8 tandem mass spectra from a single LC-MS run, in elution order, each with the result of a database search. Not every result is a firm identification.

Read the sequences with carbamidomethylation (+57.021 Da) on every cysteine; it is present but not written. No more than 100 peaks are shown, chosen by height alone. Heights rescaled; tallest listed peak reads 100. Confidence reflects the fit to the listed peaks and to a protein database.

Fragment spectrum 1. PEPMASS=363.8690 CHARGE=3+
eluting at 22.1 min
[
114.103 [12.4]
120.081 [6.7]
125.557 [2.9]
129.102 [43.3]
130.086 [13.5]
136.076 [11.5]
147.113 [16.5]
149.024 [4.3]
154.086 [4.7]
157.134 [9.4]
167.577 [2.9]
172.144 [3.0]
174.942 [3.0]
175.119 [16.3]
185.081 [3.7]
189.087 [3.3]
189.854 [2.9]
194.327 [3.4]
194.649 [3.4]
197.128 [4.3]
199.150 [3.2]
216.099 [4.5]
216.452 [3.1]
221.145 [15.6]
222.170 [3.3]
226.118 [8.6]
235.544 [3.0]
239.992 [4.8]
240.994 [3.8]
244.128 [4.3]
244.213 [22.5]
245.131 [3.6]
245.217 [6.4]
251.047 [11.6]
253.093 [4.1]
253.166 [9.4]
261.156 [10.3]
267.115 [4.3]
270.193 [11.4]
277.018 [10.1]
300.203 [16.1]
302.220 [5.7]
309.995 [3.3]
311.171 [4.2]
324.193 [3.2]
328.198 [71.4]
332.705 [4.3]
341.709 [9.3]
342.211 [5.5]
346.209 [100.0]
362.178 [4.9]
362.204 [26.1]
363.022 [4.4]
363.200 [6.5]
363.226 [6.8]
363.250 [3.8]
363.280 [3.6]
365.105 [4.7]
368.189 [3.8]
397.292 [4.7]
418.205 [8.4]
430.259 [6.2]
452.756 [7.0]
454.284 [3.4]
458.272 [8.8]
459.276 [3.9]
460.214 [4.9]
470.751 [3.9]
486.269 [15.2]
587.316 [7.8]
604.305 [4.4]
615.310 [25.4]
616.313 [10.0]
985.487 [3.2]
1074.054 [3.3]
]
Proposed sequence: LRSEEITNK - 0.98
PTMs: none | Theoretical neutral mass: 1088.5826 Da | Precursor mass error: +2.4 ppm | From protein: Nucleoporin (EHI_098830, C4M876) | Protein positions: 1352-1360 | Species: Entamoeba histolytica | Order not shown by the fragments: L1-R2
Fragment ions:
m/z 147.11: y1
m/z 261.16: y2
m/z 362.20: y3
m/z 245.13: y6^3
m/z 270.19: b2
m/z 486.27: b4
m/z 615.31: b5
m/z 129.10: y1-18
m/z 130.09: y1-17
m/z 244.13: y2-17
m/z 253.17: b2-17
m/z 458.27: a4
m/z 587.32: a5
m/z 459.28: a4 M+1
m/z 616.31: b5 M+1

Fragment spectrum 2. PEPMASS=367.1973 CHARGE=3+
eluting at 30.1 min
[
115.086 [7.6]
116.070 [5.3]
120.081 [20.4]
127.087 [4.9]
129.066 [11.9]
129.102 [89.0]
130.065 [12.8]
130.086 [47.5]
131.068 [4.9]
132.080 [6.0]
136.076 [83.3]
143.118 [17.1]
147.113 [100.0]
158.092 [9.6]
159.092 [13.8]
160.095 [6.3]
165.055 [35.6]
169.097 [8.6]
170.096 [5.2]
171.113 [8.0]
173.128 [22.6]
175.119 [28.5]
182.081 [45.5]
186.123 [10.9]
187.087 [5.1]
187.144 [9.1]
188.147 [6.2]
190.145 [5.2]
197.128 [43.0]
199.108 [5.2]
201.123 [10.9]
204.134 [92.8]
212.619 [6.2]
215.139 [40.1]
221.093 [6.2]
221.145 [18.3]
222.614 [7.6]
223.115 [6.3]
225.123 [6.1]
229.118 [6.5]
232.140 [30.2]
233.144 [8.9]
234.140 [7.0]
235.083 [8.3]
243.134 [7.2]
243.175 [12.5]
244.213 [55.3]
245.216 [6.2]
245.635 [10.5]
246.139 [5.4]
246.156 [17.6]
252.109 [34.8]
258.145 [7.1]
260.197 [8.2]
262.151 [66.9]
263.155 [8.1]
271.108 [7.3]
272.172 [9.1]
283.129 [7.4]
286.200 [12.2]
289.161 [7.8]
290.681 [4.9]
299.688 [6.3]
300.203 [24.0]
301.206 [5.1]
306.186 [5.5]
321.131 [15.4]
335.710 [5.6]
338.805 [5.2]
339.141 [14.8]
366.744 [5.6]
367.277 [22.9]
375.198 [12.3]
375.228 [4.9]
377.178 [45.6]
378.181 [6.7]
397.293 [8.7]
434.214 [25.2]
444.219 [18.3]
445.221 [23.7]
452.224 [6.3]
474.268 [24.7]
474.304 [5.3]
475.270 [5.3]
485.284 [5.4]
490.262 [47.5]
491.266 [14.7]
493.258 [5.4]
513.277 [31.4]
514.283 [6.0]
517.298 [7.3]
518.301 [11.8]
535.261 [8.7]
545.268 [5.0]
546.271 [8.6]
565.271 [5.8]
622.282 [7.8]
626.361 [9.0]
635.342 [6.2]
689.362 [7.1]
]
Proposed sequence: unknown

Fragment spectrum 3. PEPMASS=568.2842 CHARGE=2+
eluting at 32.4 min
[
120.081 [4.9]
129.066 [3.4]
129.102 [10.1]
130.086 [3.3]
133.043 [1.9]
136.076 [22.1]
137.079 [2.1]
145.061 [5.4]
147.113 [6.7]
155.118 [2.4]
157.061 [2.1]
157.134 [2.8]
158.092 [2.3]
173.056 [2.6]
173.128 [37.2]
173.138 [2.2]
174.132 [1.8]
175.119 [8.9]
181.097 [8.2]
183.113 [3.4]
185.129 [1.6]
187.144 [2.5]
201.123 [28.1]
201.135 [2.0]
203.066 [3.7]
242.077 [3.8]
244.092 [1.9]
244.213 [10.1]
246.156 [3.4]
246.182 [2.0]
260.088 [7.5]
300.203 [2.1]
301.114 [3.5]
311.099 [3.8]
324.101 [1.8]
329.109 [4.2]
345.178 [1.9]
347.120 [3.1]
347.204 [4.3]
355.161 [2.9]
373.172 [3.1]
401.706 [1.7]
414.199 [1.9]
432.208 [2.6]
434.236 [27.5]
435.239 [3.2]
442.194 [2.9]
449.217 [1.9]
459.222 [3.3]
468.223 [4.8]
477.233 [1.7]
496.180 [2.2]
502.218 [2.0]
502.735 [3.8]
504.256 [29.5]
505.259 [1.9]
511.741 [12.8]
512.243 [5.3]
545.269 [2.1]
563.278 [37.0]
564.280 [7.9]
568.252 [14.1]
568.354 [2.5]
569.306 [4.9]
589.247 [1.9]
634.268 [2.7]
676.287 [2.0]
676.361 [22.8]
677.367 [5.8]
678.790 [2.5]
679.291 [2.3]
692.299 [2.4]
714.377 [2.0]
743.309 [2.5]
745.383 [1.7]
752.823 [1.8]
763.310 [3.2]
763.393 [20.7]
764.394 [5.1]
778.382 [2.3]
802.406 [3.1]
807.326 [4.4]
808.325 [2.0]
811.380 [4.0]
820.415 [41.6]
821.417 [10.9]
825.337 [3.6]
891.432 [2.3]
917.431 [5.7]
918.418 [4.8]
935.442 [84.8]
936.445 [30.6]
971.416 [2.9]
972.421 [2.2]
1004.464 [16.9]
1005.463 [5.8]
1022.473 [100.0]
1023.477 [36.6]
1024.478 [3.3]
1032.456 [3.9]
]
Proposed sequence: ISDGNSSTINK - 0.35; alternatively something unlisted - 0.65
Fragment ions:
m/z 147.11: y1
m/z 763.39: y7
m/z 820.42: y8
m/z 935.44: y9
m/z 468.22: y9^2
m/z 1022.47: y10
m/z 511.74: y10^2
m/z 201.12: b2
m/z 373.17: b4
m/z 129.10: y1-18
m/z 130.09: y1-17
m/z 745.38: y7-18
m/z 802.41: y8-18
m/z 401.71: y8-18^2
m/z 917.43: y9-18
m/z 918.42: y9-17
m/z 459.22: y9-18^2
m/z 1004.46: y10-18
m/z 502.74: y10-18^2
m/z 183.11: b2-18
m/z 355.16: b4-18
m/z 173.13: a2
m/z 345.18: a4
m/z 145.06: internal DG-28
m/z 173.06: internal DG
m/z 203.07: internal SD
m/z 242.08: internal SDG-18
m/z 260.09: internal SDG
m/z 174.13: a2 M+1
m/z 512.24: y10^2 M+1
m/z 764.39: y7 M+1
m/z 821.42: y8 M+1
m/z 936.45: y9 M+1
m/z 1005.46: y10-18 M+1
m/z 1023.48: y10 M+1
m/z 1024.48: y10 M+2

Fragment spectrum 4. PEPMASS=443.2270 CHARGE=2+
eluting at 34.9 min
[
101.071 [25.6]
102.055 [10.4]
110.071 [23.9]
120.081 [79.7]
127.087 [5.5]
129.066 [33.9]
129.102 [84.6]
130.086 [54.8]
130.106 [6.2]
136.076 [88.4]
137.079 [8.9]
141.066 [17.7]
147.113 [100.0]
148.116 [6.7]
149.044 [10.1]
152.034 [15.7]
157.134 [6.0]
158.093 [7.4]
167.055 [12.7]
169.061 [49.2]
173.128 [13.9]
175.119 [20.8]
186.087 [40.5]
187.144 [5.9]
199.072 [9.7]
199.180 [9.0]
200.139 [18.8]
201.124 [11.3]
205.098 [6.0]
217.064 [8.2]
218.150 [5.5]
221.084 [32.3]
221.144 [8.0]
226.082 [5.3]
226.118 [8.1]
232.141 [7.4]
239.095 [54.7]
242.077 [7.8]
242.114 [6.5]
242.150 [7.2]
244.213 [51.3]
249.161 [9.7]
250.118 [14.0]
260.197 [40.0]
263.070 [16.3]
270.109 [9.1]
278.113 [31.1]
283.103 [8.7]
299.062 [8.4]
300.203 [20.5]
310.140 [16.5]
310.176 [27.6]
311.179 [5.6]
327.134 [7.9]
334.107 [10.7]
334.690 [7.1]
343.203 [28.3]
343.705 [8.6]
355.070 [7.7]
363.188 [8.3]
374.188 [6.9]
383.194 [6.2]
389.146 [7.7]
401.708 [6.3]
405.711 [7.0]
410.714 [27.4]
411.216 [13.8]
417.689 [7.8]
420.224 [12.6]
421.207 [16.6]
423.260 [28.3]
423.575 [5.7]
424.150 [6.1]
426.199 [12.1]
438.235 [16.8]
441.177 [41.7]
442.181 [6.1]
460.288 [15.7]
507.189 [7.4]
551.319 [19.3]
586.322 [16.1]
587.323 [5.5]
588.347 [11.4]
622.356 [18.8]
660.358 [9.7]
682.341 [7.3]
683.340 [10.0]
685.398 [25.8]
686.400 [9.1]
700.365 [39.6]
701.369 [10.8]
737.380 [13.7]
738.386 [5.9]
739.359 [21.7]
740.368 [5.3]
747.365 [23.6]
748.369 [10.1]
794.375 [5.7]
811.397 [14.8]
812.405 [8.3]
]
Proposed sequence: GQNYYIK - 0.90
PTMs: none | Theoretical neutral mass: 884.4392 Da | Precursor mass error: +0.3 ppm | From protein: Uncharacterized protein (EHI_040440, C4M2H3) | Protein positions: 398-404 | Species: Entamoeba histolytica | Order not shown by the fragments: G1-Q2
Fragment ions:
m/z 147.11: y1
m/z 260.20: y2
m/z 423.26: y3
m/z 586.32: y4
m/z 700.37: y5
m/z 186.09: b2
m/z 129.10: y1-18
m/z 130.09: y1-17
m/z 683.34: y5-17
m/z 811.40: y6-17
m/z 169.06: b2-17
m/z 283.10: b3-17
m/z 158.09: a2
m/z 441.18: internal NYY
m/z 101.07: Imm-Q
m/z 136.08: Imm-Y
m/z 130.11: y1-18 M+1
m/z 137.08: Imm-Y M+1
m/z 148.12: y1 M+1
m/z 442.18: internal NYY M+1
m/z 587.32: y4 M+1
m/z 701.37: y5 M+1
m/z 812.41: y6-17 M+1
Probable co-eluting peptide: M[Oxidation]DAIQYK, 2+, precursor 442.71. Ions: b2 263.07, y2 310.18, b3 334.11, y3 438.24, y4 551.32, y5 622.36, y6 737.38

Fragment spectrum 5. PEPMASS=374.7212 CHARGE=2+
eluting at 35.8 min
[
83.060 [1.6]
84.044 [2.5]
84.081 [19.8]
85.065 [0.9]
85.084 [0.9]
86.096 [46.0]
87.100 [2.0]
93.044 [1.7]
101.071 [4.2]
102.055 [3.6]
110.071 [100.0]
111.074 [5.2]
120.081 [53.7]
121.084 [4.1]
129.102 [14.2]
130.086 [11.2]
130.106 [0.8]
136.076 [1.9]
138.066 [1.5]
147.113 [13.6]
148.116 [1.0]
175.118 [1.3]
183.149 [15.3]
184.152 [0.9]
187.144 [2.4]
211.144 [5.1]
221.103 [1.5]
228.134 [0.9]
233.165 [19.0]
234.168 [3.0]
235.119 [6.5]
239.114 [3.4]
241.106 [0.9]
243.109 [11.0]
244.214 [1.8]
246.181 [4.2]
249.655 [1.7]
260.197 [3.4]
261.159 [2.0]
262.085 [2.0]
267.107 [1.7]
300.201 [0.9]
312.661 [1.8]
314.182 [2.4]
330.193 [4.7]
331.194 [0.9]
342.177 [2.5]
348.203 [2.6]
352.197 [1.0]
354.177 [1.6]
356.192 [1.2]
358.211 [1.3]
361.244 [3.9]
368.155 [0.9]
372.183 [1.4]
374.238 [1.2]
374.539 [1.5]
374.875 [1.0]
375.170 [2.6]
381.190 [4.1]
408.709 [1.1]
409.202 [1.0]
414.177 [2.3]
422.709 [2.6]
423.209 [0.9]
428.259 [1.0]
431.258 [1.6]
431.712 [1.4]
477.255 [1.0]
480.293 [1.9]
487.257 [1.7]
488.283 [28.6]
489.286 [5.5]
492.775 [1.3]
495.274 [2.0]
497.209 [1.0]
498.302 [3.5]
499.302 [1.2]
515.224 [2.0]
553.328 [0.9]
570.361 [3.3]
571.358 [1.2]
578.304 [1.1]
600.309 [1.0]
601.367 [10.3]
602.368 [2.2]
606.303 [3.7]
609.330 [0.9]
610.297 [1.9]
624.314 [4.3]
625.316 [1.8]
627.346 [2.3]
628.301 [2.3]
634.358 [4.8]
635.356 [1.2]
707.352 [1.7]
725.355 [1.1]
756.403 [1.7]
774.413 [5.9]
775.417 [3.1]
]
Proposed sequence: FLGGQVK - 0.80; alternatively something unlisted - 0.20
Fragment ions:
m/z 147.11: y1
m/z 246.18: y2
m/z 431.26: y4
m/z 488.28: y5
m/z 601.37: y6
m/z 261.16: b2
m/z 129.10: y1-18
m/z 130.09: y1-17
m/z 233.17: a2
m/z 228.13: internal LGG
m/z 243.11: internal GGQ
m/z 342.18: internal GGQV
m/z 356.19: internal LGGQ
m/z 84.04: Imm-Q-17
m/z 84.08: Imm-K-17
m/z 86.10: Imm-L/I
m/z 101.07: Imm-Q
m/z 120.08: Imm-F
m/z 85.08: Imm-K-17 M+1
m/z 87.10: Imm-L/I M+1
m/z 121.08: Imm-F M+1
m/z 130.11: y1-18 M+1
m/z 148.12: y1 M+1
m/z 234.17: a2 M+1
m/z 489.29: y5 M+1
m/z 602.37: y6 M+1
Probable co-eluting peptide: HPLFEHTLK, 3+, precursor 374.54. Ions: b2 235.12, y2 260.20, b3 348.20, y3 361.24, b4 495.27, y4 498.30, b5 624.31, y5 627.35, y6 774.41

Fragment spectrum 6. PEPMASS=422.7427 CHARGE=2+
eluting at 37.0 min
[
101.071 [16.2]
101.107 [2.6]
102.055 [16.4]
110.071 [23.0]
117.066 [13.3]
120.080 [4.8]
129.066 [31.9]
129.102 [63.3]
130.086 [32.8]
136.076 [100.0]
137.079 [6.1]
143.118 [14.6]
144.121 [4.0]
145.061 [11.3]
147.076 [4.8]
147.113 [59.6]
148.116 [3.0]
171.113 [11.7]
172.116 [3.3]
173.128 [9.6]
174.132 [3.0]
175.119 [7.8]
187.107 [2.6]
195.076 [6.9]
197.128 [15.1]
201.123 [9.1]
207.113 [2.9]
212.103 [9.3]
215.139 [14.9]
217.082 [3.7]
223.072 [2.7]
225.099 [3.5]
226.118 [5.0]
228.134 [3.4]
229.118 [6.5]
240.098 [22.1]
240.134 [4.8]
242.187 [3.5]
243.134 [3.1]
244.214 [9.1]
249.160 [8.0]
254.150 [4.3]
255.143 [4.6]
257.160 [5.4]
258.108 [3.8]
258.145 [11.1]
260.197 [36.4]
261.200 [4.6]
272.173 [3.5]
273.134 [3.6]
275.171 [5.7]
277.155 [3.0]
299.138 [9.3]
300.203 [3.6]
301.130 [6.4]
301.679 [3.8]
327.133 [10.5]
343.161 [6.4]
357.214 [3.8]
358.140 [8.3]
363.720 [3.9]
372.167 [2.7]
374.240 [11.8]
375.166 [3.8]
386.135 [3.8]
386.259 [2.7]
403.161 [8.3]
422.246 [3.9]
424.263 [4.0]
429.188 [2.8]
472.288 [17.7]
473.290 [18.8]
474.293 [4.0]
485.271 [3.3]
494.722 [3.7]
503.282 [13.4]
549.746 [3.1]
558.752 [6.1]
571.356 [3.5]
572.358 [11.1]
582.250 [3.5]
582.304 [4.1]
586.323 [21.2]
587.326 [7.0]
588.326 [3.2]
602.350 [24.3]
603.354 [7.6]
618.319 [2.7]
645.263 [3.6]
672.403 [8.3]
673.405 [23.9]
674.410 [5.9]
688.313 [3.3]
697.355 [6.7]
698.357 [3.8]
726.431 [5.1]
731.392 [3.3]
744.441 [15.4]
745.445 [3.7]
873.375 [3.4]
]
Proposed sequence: EIVENLK - 0.75; alternatively something unlisted - 0.25
Fragment ions:
m/z 147.11: y1
m/z 260.20: y2
m/z 374.24: y3
m/z 503.28: y4
m/z 602.35: y5
m/z 301.68: y5^2
m/z 243.13: b2
m/z 129.10: y1-18
m/z 130.09: y1-17
m/z 242.19: y2-18
m/z 357.21: y3-17
m/z 485.27: y4-18
m/z 102.06: a1
m/z 215.14: a2
m/z 343.16: internal VEN
m/z 101.11: Imm-K
m/z 148.12: y1 M+1
m/z 261.20: y2 M+1
m/z 603.35: y5 M+1

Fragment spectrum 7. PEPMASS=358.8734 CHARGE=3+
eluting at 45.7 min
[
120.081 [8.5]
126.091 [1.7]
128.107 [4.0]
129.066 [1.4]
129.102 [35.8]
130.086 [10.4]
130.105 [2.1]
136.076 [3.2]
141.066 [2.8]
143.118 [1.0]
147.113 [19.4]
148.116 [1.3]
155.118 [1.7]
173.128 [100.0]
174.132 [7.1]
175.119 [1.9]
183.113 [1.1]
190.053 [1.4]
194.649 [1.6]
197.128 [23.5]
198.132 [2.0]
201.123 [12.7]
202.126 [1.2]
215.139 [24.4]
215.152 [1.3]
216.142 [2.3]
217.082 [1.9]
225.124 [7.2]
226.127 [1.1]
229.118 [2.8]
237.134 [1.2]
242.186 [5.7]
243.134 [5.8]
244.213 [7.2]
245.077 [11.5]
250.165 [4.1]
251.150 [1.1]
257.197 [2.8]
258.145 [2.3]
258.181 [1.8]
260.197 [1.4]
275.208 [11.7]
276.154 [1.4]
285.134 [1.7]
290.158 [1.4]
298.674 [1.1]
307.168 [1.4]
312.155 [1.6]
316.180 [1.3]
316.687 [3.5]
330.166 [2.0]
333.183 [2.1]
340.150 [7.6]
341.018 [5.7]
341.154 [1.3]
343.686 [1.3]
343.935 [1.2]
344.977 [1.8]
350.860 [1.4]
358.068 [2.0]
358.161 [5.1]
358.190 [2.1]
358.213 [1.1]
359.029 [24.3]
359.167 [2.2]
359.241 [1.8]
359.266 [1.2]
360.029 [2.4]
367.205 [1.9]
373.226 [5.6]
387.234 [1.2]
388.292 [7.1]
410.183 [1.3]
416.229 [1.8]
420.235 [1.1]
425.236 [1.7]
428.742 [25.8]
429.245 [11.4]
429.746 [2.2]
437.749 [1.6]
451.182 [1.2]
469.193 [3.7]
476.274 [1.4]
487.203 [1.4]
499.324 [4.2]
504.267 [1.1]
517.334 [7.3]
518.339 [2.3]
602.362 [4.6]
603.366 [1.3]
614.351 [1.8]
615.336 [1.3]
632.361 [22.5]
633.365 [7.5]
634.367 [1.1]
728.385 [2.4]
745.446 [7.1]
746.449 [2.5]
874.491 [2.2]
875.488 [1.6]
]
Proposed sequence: TVEILDSVAK - 0.45; alternatively EVTEVIEKK - 0.20; alternatively something unlisted - 0.35
The evidence is split between these peptides.
Fragment ions, taking the likeliest candidate:
m/z 147.11: y1
m/z 632.36: y6
m/z 316.69: y6^2
m/z 745.45: y7
m/z 373.23: y7^2
m/z 874.49: y8
m/z 437.75: y8^2
m/z 201.12: b2
m/z 330.17: b3
m/z 129.10: y1-18
m/z 130.09: y1-17
m/z 614.35: y6-18
m/z 615.34: y6-17
m/z 428.74: y8-18^2
m/z 183.11: b2-18
m/z 312.16: b3-18
m/z 425.24: b4-18
m/z 173.13: a2
m/z 215.14: internal EI-28
m/z 225.12: internal EI-18
m/z 229.12: internal VE
m/z 243.13: internal EI
m/z 258.15: internal SVA
m/z 130.11: y1-18 M+1
m/z 148.12: y1 M+1
m/z 174.13: a2 M+1
m/z 202.13: b2 M+1
m/z 216.14: internal EI-28 M+1
m/z 226.13: internal EI-18 M+1
m/z 429.25: y8-18^2 M+1
m/z 429.75: y8-18^2 M+2
m/z 633.37: y6 M+1
m/z 634.37: y6 M+2
m/z 746.45: y7 M+1
m/z 875.49: y8 M+1

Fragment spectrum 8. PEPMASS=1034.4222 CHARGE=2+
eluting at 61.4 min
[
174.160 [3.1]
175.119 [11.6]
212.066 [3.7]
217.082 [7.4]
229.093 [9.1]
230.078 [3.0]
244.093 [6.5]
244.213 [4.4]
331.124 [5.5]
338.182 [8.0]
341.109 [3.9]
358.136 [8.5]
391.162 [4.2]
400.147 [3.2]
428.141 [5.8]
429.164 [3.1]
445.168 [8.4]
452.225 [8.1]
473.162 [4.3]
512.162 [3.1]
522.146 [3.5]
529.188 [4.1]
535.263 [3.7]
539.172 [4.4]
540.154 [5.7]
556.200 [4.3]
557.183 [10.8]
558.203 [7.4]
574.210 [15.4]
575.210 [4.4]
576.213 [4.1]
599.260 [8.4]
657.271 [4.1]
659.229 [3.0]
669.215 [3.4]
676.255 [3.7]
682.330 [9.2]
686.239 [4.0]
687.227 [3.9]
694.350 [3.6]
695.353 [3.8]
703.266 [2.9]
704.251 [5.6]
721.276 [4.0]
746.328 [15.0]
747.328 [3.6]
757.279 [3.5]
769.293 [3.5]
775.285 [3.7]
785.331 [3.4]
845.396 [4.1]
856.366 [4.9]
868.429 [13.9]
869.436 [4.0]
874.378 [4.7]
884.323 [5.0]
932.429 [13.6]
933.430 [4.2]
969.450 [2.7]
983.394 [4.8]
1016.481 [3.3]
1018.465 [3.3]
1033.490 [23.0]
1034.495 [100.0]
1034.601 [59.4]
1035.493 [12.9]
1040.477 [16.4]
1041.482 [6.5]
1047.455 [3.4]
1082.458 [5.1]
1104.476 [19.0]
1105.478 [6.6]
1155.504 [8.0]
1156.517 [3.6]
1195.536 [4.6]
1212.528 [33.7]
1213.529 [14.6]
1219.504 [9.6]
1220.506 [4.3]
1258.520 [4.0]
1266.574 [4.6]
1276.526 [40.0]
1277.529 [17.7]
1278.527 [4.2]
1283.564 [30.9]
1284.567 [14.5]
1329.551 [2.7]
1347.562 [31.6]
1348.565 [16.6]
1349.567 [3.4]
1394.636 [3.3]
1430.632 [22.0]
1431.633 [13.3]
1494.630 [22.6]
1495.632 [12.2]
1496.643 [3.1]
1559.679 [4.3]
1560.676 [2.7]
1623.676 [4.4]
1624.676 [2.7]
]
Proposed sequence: no reliable match

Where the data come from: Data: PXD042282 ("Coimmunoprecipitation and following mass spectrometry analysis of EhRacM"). The sample analysed here came from Entamoeba histolytica HM-1:IMSS. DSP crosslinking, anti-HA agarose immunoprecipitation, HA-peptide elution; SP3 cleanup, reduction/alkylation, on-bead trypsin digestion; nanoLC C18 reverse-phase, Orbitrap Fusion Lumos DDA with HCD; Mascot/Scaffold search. Sample details: strain: HM-1:IMSS; material: trophozoites; genotype: empty vector (pEhEx-HA mock); treatment: DSP crosslinking; medium: BIS medium; extract: anti-HA co-immunoprecipitation eluate. The protease used was trypsin. The instrument used was Orbitrap Fusion Lumos.